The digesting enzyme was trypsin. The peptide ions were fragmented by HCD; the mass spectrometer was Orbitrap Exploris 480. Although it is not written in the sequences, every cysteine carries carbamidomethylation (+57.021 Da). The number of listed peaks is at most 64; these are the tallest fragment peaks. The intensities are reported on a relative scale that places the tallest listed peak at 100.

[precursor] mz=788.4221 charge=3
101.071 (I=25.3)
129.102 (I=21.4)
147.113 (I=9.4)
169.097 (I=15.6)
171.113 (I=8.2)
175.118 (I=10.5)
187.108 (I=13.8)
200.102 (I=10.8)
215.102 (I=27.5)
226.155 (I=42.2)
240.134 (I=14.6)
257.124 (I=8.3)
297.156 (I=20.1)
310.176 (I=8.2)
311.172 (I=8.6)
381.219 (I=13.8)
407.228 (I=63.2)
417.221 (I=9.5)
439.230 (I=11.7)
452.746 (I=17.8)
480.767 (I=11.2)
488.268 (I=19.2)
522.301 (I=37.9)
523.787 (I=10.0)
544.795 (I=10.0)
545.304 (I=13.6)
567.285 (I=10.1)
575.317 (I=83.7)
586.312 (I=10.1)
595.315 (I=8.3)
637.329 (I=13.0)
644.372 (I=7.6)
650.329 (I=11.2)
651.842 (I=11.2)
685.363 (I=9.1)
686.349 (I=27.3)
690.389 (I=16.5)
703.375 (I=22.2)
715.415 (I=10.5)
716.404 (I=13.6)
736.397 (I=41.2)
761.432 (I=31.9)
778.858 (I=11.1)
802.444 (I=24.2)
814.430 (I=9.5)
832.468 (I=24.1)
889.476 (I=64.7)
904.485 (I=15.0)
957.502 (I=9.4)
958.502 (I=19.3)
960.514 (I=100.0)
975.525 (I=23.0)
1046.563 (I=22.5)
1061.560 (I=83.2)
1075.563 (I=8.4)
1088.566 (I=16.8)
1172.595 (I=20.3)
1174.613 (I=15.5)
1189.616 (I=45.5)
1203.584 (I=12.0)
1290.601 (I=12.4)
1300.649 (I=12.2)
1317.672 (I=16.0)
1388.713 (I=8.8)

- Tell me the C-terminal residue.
  Lysine, K.

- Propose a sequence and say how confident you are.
  VDPKPAQPAAAQQTASVQPAPYK
Match confidence: high, 90%

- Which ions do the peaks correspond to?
  m/z 101.071: immonium Q
m/z 129.102: y1-H2O
m/z 147.113: y1
m/z 169.097: int(PA)
m/z 187.108: a2
m/z 200.102: int(AQ)
m/z 215.102: b2
m/z 226.155: int(PK)
m/z 240.134: int(PAA)
m/z 257.124: int(QQ)
m/z 297.156: int(PAQ)
m/z 310.176: y2
m/z 311.172: int(PAAA)
m/z 407.228: y3
m/z 439.230: int(PAAAQ)
m/z 452.746: b9^2
m/z 488.268: b10^2
m/z 522.301: int(PKPAQ)
m/z 523.787: b11^2
m/z 567.285: int(PAAAQQ)
m/z 575.317: y5
m/z 586.312: y11-H2O^2
m/z 595.315: y11^2
m/z 651.842: b13^2
m/z 686.349: y6-NH3
m/z 703.375: y6
m/z 736.397: b7
m/z 802.444: y7
m/z 814.430: y16^2
m/z 889.476: y8
m/z 904.485: b9
m/z 958.502: b10-NH3
m/z 960.514: y9
m/z 975.525: b10
m/z 1046.563: b11
m/z 1061.560: y10
m/z 1172.595: y11-NH3
m/z 1174.613: b12
m/z 1189.616: y11
m/z 1300.649: y12-NH3
m/z 1317.672: y12
m/z 1388.713: y13